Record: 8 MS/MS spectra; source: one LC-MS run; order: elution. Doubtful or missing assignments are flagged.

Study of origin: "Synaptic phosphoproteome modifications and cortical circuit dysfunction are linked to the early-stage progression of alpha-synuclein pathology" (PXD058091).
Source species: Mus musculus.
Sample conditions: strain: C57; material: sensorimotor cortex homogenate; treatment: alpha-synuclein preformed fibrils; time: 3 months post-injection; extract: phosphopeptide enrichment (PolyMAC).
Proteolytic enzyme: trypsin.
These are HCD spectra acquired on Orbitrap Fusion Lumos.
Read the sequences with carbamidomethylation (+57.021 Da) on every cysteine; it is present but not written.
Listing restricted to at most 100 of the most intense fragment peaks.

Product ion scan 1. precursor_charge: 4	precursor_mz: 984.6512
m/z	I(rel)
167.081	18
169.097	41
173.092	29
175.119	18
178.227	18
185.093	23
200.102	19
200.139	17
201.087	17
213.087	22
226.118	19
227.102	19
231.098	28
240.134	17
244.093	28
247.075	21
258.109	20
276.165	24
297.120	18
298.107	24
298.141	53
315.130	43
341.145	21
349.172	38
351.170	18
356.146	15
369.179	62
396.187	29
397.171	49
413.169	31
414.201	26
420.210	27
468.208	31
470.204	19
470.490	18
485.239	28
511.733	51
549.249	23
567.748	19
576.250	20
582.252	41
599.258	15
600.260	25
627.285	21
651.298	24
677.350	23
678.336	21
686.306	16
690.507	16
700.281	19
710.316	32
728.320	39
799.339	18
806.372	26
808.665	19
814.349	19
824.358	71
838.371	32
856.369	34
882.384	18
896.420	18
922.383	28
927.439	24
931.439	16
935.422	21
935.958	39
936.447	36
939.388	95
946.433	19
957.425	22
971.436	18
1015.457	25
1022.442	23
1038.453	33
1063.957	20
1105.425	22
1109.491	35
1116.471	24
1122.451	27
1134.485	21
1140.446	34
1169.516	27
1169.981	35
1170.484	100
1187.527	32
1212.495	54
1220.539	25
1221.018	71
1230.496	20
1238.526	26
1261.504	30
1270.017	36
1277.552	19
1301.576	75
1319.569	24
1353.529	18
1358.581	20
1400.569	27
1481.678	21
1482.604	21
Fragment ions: b11-17 (1170.484), y12-98 (1301.576), PAE internal (298.141), b4-17 (397.171), b3 (315.130), b6-18 (582.252), b7 (728.320), y3 (349.172), b8 (856.369), b11 (1187.527), b8-18 (838.371), b7-18 (710.316), b5-17 (468.208), b4-18 (396.187), b5 (485.239), y4 (420.210), b11-18 (1169.516), b4 (414.201), b6 (600.260), b3-17 (298.107), y12-98^2 (651.298), y6 (677.350), y5 (549.249), b9 (957.425), y8 (935.422), y12^2 (700.281), b2 (200.102), b3-18 (297.120)
Proposed peptides:
* QADVADQQTTELPAENGETENQS[Phospho]PAS[Phospho]EEEKEAKSD	75%
* QADVADQQTTELPAENGET[Phospho]ENQSPAS[Phospho]EEEKEAKSD	15%
Too few site-determining ions to place the modification firmly.

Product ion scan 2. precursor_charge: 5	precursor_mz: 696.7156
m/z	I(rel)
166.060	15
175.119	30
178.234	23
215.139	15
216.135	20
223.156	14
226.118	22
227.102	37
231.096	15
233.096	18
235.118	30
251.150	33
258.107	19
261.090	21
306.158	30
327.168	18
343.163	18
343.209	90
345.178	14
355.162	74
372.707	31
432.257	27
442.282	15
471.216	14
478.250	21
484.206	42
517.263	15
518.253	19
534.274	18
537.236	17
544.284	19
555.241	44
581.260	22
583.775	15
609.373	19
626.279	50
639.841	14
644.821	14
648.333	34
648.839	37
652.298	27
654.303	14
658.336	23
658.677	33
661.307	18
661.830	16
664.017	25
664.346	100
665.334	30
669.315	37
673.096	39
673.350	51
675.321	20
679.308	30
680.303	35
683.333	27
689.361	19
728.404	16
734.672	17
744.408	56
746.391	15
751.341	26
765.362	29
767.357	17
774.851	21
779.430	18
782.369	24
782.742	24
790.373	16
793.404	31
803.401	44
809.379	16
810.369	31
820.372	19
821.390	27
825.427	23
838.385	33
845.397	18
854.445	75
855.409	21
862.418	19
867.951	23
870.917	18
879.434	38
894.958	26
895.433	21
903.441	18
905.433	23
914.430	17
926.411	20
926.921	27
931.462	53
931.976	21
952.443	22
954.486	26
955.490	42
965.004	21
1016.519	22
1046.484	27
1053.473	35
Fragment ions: y10 (931.462), y9 (803.401), b6 (680.303), b8 (838.385), b3 (306.158), y1 (175.119), y15-18^2 (765.362), y4 (432.257), y11 (1046.484), y13-18^2 (652.298), b7 (751.341), y7 (689.361), b8-18 (820.372), y13^2 (661.307), y10-17 (914.430), y8 (746.391), y7^2 (345.178)
Proposed peptides:
* APHWTSASLTEAAAHPHS[Phospho]PEM[Oxidation]KDQGGAGEGLSR	45%
* APHWTSASLT[Phospho]EAAAHPHSPEM[Oxidation]KDQGGAGEGLSR	30%
* APHWTSAS[Phospho]LTEAAAHPHSPEM[Oxidation]KDQGGAGEGLSR	5%
* something unlisted	20%
Too few site-determining ions to place the modification firmly.

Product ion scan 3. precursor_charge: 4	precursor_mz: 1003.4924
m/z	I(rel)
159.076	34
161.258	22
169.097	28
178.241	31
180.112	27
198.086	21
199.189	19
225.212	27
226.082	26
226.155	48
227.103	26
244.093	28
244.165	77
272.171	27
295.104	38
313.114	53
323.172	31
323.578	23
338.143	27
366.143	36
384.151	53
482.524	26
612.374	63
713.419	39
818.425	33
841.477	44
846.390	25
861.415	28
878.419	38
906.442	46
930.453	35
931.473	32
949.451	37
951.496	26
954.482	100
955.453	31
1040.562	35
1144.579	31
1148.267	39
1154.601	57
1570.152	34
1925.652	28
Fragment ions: y2 (244.165), y6 (612.374), y11 (1154.601), b4-18 (384.151), b3-18 (313.114), y2-18 (226.155), y8 (841.477), y7 (713.419), b10-98 (949.451), y10 (1040.562), b2 (244.093), b2-18 (226.082)
Proposed peptides:
* ENSAAPS[Phospho]PGRPQSASPAKEEQKSETLVNAQQTPLGTPK	40%
* ENSAAPSPGRPQSAS[Phospho]PAKEEQKSETLVNAQQTPLGTPK	10%
* ENS[Phospho]AAPSPGRPQSASPAKEEQKSETLVNAQQTPLGTPK	5%
* something unlisted	45%
Too few site-determining ions to place the modification firmly.

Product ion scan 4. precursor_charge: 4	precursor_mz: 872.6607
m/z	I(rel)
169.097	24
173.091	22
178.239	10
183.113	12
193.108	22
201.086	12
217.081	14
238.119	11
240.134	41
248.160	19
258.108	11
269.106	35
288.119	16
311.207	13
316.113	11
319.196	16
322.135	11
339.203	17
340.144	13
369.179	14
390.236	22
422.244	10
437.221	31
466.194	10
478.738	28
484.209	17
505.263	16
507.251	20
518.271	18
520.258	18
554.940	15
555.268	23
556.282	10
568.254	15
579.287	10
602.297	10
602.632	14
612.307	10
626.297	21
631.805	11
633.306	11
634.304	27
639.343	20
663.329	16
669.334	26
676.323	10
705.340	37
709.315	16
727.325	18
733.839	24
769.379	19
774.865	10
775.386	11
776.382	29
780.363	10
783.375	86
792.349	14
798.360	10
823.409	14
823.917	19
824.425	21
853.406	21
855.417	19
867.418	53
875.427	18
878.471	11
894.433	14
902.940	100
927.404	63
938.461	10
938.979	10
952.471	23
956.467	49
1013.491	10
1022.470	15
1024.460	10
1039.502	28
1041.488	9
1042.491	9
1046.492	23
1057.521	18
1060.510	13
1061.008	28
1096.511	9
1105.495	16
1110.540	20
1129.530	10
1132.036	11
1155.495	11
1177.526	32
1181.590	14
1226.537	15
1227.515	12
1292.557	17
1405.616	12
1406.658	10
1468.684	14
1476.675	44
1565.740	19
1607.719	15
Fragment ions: b18^2 (902.940), b15^2 (783.375), b9 (927.404), b17^2 (867.418), y10-98 (956.467), PAA internal (240.134), y7 (705.340), y9^2 (437.221), y8 (776.382), y10-98^2 (478.738), b21^2 M+1 (1061.008), y6 (634.304), b14^2 (733.839), PA internal (169.097), b19^2 (952.471), y4 (390.236), a2 (173.091), PKQADV internal (639.343), b15 (1565.740), y2 (248.160), y9-18 (855.417), y11-98 (1057.521), VPAA internal (339.203), a3 (288.119), y5 (505.263), y3 (319.196), y12 (1226.537), b16^3 (554.940), TD internal (217.081), b18^3 M+1 (602.632), PAAE internal (369.179), b18-17^2 (894.433), b21^2 (1060.510), b2 (201.086), y11 (1155.495), b3 (316.113), DAA internal (258.108), b12-18^2 (631.805), b15-17^2 (774.865), b18^3 (602.297), b10 (1024.460), b8 (798.360), b8-18 (780.363), b13^2 (676.323), y33^3 (1096.511)
Proposed peptides:
* AEDGPAKEEPKQADVPAAVTDAAATT[Phospho]PAAEDAATK	99%
Likely also present: HMALDMGNEIDTQNR [z=2] - b2 (269.106), b3 (340.144), y4 (518.271), b5 (568.254), y7 (875.427), y9 (1046.492), y10 (1177.526), b11 (1227.515), y11 (1292.557), y13 (1476.675), y14 (1607.719)

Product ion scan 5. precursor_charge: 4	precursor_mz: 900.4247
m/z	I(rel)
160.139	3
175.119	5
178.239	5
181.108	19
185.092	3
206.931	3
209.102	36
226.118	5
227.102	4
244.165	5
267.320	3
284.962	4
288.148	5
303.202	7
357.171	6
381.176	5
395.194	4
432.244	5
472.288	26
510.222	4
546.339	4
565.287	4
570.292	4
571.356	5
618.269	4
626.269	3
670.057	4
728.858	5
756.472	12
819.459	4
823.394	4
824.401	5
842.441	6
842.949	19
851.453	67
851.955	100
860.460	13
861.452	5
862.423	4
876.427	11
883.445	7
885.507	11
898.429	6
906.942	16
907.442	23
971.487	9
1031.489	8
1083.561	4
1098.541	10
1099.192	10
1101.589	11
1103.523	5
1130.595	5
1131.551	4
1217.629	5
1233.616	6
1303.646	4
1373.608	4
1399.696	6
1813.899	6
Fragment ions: b2 (209.102), y4 (472.288), y17^2 M+1 (907.442), a2 (181.108), y17^2 (906.942), y7 (756.472), y10 (1101.589), y8 (885.507), y17-17^2 (898.429), y5 (571.356), y1 (175.119), b3-18 (288.148), PGPE internal (381.176), APG internal (226.118), PGPEE internal (510.222)
Proposed peptides:
* HAPGVS[Phospho]KEDAEEQTVKPGPEEAMSEEGKVPLSR	70%
* HAPGVSKEDAEEQT[Phospho]VKPGPEEAMSEEGKVPLSR	20%
Too few site-determining ions to place the modification firmly.

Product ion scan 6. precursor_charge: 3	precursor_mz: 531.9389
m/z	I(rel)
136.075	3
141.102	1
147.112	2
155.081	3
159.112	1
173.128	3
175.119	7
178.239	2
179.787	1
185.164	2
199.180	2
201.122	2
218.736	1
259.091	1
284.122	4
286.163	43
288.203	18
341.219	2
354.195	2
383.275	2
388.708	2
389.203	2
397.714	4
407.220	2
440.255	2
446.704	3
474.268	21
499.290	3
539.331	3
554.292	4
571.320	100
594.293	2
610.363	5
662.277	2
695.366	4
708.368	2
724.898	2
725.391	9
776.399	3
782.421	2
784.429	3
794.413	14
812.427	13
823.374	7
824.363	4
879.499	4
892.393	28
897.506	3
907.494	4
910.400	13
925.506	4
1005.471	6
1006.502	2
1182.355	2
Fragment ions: y5 (571.320), y5^2 (286.163), b8-18 (892.393), y4 (474.268), y2 (288.203), b8 (910.400), b8-98 (812.427), b7-98 (725.391), b7 (823.374), y1 (175.119), b9-18 (1005.471), b6-98 (610.363), y5-17 (554.292), b9-98 (925.506), PGE internal (284.122), SL-28 internal (173.128), PG internal (155.081), b8-18^2 (446.704), b5-98 (539.331), SL internal (201.122), a2 (199.180), b3 (383.275)
Proposed peptides:
* LLRSS[Phospho]ADSLPGELR	55%
* LLRS[Phospho]SADSLPGELR	45%
Too few site-determining ions to place the modification firmly.

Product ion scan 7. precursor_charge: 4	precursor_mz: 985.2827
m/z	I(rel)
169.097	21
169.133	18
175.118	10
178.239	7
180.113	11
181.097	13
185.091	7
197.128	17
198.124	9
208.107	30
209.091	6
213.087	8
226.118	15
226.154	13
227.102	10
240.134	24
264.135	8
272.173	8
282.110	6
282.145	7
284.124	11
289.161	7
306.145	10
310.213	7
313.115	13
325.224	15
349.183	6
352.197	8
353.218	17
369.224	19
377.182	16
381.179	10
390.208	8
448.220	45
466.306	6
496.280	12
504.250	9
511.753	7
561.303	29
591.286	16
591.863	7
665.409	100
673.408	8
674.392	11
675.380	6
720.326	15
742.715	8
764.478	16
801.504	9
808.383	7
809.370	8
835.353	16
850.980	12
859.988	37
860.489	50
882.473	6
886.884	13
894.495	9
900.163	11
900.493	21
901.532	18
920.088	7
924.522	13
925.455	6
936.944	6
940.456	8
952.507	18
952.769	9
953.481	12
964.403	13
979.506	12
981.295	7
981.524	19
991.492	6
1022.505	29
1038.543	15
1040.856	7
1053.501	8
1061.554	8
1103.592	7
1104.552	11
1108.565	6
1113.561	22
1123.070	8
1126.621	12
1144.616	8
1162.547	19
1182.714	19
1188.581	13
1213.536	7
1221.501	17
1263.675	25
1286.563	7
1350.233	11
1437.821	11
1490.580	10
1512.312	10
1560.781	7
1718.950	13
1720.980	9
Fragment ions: y6 (665.409), y17^2 M+1 (860.489), b5-17 (448.220), y17^2 (859.988), b2-18 (208.107), b6-17 (561.303), PAA internal (240.134), y11 (1182.714), y3 (369.224), y8 (901.532), PAAL internal (353.218), b4-17 (377.182), y7 (764.478), b2 (226.118), PVK internal (325.224), y17 (1718.950), y17-18^2 (850.980), y14 (1437.821), b7-17 (674.392), b3-17 (306.145), y1 (175.118), a2 (198.124), b8-18 (801.504), b7-18 (673.408), PPS-18 internal (264.135), y2 (272.173), y3-17 (352.197), PPS internal (282.145), y11^2 (591.863), b2-17 (209.091), PAALI internal (466.306)
Proposed peptides:
* QPPAALIKPASS[Phospho]PPSQSASPVKPPSPGTPALHVPAKPPR	35%
* QPPAALIKPASSPPSQSAS[Phospho]PVKPPSPGTPALHVPAKPPR	30%
* QPPAALIKPASSPPSQS[Phospho]ASPVKPPSPGTPALHVPAKPPR	10%
* QPPAALIKPASSPPS[Phospho]QSASPVKPPSPGTPALHVPAKPPR	5%
* something unlisted	20%
Too few site-determining ions to place the modification firmly.

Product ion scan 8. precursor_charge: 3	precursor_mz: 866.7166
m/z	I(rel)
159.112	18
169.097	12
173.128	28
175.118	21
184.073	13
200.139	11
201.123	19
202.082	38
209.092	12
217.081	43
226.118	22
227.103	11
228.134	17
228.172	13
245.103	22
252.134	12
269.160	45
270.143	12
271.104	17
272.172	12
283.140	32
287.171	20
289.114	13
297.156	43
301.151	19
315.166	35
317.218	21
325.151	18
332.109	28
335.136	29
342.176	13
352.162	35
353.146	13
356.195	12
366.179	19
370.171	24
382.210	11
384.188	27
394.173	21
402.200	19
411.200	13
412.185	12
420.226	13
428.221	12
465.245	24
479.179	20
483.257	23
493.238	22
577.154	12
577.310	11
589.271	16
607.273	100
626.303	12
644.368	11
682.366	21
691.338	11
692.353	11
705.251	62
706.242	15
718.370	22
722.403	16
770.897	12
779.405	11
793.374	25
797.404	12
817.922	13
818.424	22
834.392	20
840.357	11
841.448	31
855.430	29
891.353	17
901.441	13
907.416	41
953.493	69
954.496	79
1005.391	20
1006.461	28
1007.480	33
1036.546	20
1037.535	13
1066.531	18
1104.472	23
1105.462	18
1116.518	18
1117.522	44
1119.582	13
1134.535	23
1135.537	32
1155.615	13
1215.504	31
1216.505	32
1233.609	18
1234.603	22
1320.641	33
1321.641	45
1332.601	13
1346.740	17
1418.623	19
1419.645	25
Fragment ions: y9 (954.496), y8 (855.430), y7 (718.370), y3 (317.218), y10-17 (1036.546), y3^2 (159.112), y8^2 (428.221)
Proposed peptides:
* S[Phospho]SSS[Phospho]VHLMEPQTTVVHNATDGIK	25%
* S[Phospho]S[Phospho]SSVHLMEPQTTVVHNATDGIK	20%
* S[Phospho]SS[Phospho]SVHLMEPQTTVVHNATDGIK	20%
* SS[Phospho]SS[Phospho]VHLMEPQTTVVHNATDGIK	5%
* something unlisted	30%
Too few site-determining ions to place the modification firmly.